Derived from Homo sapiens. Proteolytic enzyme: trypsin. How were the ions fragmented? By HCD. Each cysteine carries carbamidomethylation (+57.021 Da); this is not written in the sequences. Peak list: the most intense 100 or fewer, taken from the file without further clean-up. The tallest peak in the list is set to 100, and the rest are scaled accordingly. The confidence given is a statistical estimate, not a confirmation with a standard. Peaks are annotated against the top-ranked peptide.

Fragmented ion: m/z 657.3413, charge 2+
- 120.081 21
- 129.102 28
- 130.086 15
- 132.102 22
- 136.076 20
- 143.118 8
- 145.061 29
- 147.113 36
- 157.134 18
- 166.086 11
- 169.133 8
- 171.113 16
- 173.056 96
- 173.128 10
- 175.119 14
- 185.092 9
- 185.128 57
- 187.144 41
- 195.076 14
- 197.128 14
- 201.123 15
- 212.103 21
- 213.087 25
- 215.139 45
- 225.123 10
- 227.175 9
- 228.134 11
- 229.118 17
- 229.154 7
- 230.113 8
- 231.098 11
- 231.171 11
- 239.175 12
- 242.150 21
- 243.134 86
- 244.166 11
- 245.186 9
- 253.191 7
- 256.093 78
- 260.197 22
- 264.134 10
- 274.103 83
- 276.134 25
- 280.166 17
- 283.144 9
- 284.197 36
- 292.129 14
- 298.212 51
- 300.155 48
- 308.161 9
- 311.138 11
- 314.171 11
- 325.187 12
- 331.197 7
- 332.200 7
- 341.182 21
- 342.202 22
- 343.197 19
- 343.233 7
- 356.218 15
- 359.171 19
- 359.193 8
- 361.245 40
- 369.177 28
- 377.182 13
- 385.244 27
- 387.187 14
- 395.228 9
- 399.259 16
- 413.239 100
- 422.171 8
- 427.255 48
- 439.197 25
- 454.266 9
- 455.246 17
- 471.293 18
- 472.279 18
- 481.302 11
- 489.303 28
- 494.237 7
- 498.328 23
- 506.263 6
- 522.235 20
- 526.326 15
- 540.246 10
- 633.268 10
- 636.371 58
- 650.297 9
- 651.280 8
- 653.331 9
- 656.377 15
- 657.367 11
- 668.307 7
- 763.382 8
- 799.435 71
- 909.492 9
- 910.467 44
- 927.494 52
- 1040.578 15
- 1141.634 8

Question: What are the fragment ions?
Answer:
- y1, 147.11
- y2, 260.20
- y3, 361.25
- y4, 489.30
- y5, 636.37
- y6, 799.44
- y7, 927.49
- y8, 1040.58
- y9, 1141.63
- b1, 173.06
- b2, 274.10
- b3, 387.19
- y1-H2O, 129.10
- y1-NH3, 130.09
- y3-H2O, 343.23
- y4-H2O, 471.29
- y4-NH3, 472.28
- y7-NH3, 910.47
- y7-H2O++, 455.25
- b2-H2O, 256.09
- b3-H2O, 369.18
- a1, 145.06
- a3, 359.19
- int TLQ-H2O, 325.19
- int TLQ, 343.20
- int FQT-H2O, 359.17
- int FQT, 377.18
- int QYF, 439.20
- int TLQY, 506.26
- int YFQT, 540.25
- imm. F, 120.08
- imm. Y, 136.08

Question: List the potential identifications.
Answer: [Carbamyl]-ETLQYFQTLK (confidence 99%)

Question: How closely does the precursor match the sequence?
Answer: Compared with the calculated m/z (657.3404), the error amounts to +1.3 ppm.

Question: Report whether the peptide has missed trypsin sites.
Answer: None were missed.

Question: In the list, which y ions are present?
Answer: y1, y2, y3, y4, y5, y6, y7, y8 and y9.